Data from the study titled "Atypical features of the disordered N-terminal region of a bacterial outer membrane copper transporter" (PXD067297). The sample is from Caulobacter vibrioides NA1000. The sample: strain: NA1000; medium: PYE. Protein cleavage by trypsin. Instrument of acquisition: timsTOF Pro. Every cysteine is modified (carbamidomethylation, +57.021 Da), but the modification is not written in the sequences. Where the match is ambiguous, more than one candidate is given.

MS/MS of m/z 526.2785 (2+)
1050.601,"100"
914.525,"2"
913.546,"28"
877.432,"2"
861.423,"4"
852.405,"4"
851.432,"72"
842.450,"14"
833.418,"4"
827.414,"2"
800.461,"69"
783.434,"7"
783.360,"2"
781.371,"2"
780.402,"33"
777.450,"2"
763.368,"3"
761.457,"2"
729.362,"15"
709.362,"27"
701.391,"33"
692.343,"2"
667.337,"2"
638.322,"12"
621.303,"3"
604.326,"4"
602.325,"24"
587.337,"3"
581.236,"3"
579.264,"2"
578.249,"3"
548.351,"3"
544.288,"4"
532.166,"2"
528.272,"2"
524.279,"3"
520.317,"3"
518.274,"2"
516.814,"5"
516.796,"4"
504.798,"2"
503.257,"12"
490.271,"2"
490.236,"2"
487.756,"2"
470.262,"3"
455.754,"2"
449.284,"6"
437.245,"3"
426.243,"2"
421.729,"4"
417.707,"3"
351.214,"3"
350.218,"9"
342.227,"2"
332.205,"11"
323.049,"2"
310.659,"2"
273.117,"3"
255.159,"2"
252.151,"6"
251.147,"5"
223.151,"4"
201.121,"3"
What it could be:
1) SIAAANSYVR - 99%
Modified residues: none | Precursor mass error: -3.2 ppm | Intensity explained: 29% | Bonds covered: 7 of 9 | Species: Caulobacter vibrioides | Residues the ladder does not order: S1-I2, Y8-V9
Assigned peaks:
y3: 437.245
y4: 524.279
y5: 638.322
y6: 709.362
y7: 780.402
y8: 851.432
b2: 201.121
b6: 528.272
b9: 877.432
y5-NH3: 621.303
y5-H2O^2: 310.659
y6-NH3: 692.343
y7-NH3: 763.368
y8-H2O: 833.418
y8-NH3^2: 417.707
internal ANS: 273.117